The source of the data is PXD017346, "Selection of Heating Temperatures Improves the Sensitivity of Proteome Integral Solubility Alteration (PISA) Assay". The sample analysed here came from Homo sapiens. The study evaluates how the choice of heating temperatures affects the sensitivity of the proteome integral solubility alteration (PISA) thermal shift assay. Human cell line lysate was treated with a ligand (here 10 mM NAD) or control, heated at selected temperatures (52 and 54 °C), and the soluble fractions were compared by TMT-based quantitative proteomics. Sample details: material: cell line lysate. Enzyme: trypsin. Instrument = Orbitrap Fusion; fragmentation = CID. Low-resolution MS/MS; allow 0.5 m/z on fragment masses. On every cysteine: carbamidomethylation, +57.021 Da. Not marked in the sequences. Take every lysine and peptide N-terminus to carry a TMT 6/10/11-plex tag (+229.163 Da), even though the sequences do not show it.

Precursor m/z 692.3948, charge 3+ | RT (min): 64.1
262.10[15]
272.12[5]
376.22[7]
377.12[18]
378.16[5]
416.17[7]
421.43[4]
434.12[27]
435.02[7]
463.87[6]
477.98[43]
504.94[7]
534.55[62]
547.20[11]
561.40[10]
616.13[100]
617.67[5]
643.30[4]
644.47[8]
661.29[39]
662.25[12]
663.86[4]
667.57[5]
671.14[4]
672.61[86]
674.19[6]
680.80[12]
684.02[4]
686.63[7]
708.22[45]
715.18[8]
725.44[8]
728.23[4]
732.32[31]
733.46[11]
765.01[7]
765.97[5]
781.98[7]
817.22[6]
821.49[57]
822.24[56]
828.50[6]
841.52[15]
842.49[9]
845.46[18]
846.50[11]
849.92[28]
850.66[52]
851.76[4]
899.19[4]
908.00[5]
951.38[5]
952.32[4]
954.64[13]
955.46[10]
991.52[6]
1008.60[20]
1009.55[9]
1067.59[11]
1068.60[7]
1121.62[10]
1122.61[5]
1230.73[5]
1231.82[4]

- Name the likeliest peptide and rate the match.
  1. VLAVDNILYIANLGDSR, 0.99

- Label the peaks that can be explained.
  262.10 → y2 +SR
377.12 → y3 +D
434.12 → y4 +G
547.20 → y5 +L
661.29 → y6 +N
732.32 → y7 +A
845.46 → y8 +I
1008.60 → y9 +Y
504.94 → y9^2+
1121.62 → y10 +L
561.40 → y10^2+
781.98 → y14^2+
841.52 → b6
954.64 → b7 +I
477.98 → b7^2+
1067.59 → b8 +L
534.55 → b8^2+
1230.73 → b9 +Y
616.13 → b9^2+
672.61 → b10^2+ +I
708.22 → b11^2+ +A
765.01 → b12^2+ +N
821.49 → b13^2+ +L
849.92 → b14^2+ +G
416.17 → y4-H2O
643.30 → y6-H2O
378.16 → y3 iso1
435.02 → y4 iso1
662.25 → y6 iso1
733.46 → y7 iso1
842.49 → b6 iso1
846.50 → y8 iso1
955.46 → b7 iso1
1009.55 → y9 iso1
1068.60 → b8 iso1
1122.61 → y10 iso1
1231.82 → b9 iso1

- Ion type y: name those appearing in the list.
  y2, y3, y4, y5, y6, y7, y8, y9, y10 and y14.

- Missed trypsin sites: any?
  None.